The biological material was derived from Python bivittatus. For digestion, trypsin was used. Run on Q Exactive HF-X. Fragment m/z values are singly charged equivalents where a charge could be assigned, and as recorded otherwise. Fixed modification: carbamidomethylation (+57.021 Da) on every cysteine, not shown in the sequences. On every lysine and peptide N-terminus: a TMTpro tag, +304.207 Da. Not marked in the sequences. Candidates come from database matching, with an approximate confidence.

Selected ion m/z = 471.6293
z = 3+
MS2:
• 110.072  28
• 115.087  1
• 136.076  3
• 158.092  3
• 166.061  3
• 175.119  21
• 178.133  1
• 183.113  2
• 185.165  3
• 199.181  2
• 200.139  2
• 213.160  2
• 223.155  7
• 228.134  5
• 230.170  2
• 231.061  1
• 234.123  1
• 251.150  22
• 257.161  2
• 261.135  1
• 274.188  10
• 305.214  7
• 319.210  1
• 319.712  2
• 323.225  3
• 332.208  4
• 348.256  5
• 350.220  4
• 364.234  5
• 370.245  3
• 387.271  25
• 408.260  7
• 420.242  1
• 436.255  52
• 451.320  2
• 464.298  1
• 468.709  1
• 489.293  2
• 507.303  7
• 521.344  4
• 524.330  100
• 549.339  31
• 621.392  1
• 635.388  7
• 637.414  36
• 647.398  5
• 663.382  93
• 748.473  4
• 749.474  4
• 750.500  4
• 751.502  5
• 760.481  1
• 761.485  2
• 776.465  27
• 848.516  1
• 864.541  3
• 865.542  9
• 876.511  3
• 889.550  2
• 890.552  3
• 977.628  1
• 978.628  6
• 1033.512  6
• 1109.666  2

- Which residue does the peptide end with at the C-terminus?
  The residue is arginine (R).

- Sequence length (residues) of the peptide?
  It contains 9 residues.

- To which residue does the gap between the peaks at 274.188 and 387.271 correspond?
  The spacing comes out at 113.083. That corresponds to leucine or isoleucine (L/I), residue mass 113.084.

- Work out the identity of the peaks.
  imm(H) (110.072), y1-NH3+ (158.092), y1+ (175.119), int(LV-CO) (185.165), int(IN-CO) (200.139), int(LV) (213.160), int(IH-CO) (223.155), int(IN) (228.134), int(IH) (251.150), y2-NH3+ (257.161), y2+ (274.188), intact tag (305.214), y5++ (319.210), int(HLV) (350.220), int(IIH) (364.234), y3-NH3+ (370.245), y3+ (387.271), a1+ (408.260), b1+ (436.255), y4-NH3+ (507.303), a2+ (521.344), y4+ (524.330), b2+ (549.339), a3+ (635.388), y5+ (637.414), b3+ (663.382), a4+ (748.473), y6+ (750.500), b4+ (776.465), y7+ (864.541), b5+ (889.550), y8+ (977.628)

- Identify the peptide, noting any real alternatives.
  MINIIHLVR [99%]

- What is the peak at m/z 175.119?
  The ion observed at m/z 175.119 is y1+. It represents the last residue (R), charge 1+.